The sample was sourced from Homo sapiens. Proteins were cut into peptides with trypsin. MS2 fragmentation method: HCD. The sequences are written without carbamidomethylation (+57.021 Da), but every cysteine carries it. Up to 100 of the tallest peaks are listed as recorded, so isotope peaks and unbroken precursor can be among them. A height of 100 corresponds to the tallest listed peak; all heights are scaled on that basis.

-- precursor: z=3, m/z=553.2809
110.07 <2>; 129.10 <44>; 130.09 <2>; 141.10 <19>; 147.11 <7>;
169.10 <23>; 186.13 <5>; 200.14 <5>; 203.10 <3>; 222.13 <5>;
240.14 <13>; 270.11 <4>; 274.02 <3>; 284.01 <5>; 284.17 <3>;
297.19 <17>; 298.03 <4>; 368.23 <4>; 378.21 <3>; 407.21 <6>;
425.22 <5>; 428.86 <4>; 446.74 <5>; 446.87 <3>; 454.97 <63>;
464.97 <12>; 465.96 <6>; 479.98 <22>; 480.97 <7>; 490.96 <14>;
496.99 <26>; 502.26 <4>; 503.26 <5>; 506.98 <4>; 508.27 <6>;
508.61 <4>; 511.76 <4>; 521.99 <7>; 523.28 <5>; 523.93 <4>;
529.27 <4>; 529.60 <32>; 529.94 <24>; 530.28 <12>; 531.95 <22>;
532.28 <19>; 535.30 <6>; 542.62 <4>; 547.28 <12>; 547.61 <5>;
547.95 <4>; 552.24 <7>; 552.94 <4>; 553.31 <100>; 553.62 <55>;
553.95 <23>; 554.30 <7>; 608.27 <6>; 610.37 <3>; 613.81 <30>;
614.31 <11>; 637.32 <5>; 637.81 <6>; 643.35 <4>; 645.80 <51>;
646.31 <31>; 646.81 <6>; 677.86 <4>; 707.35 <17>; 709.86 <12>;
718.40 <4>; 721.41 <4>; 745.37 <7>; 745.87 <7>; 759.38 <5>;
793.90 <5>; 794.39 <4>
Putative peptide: APAKPGDEGKVEQGM[Oxidation]K
Estimated confidence: 99%
Modified residues: oxidation on M15
Mass error: +4.1 ppm
Share of listed intensity explained: 49%
Measured neutral mass: 1656.821 Da
Residues whose order the peaks leave open: P5-D7, G9-K10, E12-M15
Fragment matches:
ion	m/z
y1-H2O	129.10
y1-NH3	130.09
a2	141.10
y1	147.11
b2	169.10
b3-H2O	222.13
b3	240.14
int PGD	270.11
int PAK	297.19
b4	368.23
y8++	446.74
y9-H2O++	502.26
y15+++	529.60
y15+++ isotope	529.94
parent-CH4SO+++	531.95
parent-CH4SO+++ isotope	532.28
parent-H2O+++	547.28
parent-H2O+++ isotope	547.61
parent-H2O+++ 2nd isotope	547.95
y5	608.27
y12-CH4SO++	613.81
y12-CH4SO++ isotope	614.31
b7	637.32
y6-CH4SO	643.35
y12++	645.80
y12++ isotope	646.31
y12++ 2nd isotope	646.81
y13-CH4SO++	677.86
y6	707.35
y13++	709.86
y14++	745.37
y14++ isotope	745.87
y15++	793.90
y15++ isotope	794.39